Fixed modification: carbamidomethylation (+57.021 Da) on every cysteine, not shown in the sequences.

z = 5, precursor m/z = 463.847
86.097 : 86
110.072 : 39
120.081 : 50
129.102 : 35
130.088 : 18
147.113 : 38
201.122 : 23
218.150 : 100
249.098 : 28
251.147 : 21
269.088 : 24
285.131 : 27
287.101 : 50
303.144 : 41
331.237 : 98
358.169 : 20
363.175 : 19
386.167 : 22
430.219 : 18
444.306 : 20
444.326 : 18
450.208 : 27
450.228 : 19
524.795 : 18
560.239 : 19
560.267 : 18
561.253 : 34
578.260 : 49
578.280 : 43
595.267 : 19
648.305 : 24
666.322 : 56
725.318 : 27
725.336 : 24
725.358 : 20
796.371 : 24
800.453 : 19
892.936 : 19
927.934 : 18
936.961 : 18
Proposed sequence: DGNVLLHEMQIQHPTASLIAK (highly likely, 90%)
Modifications: none | Calculated mass: 2314.2104 Da | Backbone bonds with an ion: 7 of 20 | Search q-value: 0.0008 | Protein match: T-complex protein 1 subunit zeta (CCT6A, P40227) | Location: 59-79 | Protein's organism: Homo sapiens | Precursor neutral mass: 2314.199 Da
Peak labels:
- y2, 218.150
- y3, 331.237
- immonium L/I, 86.097
- b3, 287.101
- immonium H, 110.072
- y1, 147.113
- y1-H2O, 129.102
- b3-H2O, 269.088
- y2-NH3, 201.122
- b4, 386.167
- a4, 358.169
- b16++, 892.936
- y10-NH3++, 524.795
- y1-NH3, 130.088
- y4, 444.326
- b10-H2O++, 560.267
- b17-NH3++, 927.934

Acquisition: Sample from Homo sapiens. Recorded for this sample: material: induced pluripotent stem cells; strain: 32R1-P32. The enzyme used for digestion was trypsin. Instrument = TripleTOF 5600.